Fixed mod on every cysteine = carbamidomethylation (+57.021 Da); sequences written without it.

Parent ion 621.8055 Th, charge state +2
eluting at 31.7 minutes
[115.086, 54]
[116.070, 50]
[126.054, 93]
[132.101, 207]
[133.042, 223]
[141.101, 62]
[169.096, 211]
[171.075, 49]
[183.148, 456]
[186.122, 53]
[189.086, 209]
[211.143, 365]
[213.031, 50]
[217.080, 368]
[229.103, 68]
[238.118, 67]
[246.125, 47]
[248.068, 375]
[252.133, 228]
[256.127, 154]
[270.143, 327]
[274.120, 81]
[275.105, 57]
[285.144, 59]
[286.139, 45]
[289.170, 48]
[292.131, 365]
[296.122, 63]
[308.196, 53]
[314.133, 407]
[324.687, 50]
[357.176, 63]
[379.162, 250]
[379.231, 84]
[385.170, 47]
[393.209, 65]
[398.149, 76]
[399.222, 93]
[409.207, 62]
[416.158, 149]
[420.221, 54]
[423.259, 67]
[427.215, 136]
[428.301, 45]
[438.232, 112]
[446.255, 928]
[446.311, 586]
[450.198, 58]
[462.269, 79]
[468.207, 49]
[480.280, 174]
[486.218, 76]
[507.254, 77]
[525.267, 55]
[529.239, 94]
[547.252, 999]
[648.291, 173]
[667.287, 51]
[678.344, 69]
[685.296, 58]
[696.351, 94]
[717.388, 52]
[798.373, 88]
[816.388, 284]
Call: SEPLPATPASCL (99%)
Modified residues: only the fixed ones
Chemical formula: C53H87N13O19S
Precursor error: +0.2 ppm
From protein: Apical endosomal glycoprotein (MAMDC4, Q6UXC1)
Position in protein: 1041-1052
Species: Homo sapiens
Observed mass: 1241.596 Da
Residues the ladder does not order: S1-E2, P5-T7
Labelled peaks: 132.10 -> y1 | 133.04 -> imm(C(cam)) | 189.09 -> a2 | 217.08 -> b2 | 238.12 -> PAS-H2O internal | 252.13 -> PAT-H2O internal | 256.13 -> PAS internal | 270.14 -> PAT internal | 274.12 -> y2-H2O | 286.14 -> a3 | 292.13 -> y2 | 296.12 -> b3-H2O | 308.20 -> PLP internal | 314.13 -> b3 | 357.18 -> TPAS internal | 379.16 -> y3 | 379.23 -> PLPA internal | 399.22 -> a4 | 409.21 -> b4-H2O | 416.16 -> PASC internal | 427.22 -> b4 | 438.23 -> PATPA internal | 450.20 -> y4 | 480.28 -> PLPAT internal | 529.24 -> y5-H2O | 547.25 -> y5 | 678.34 -> b7-H2O | 696.35 -> b7 | 798.37 -> y8-H2O | 816.39 -> y8

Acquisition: The biological material was derived from Homo sapiens. Sample details: material: urine; clinical group: healthy; extract: endogenous peptide fraction (ultrafiltrate); fraction: fraction 3-5; method: LC-MS/MS, Q Exactive. The method of fragmentation was HCD.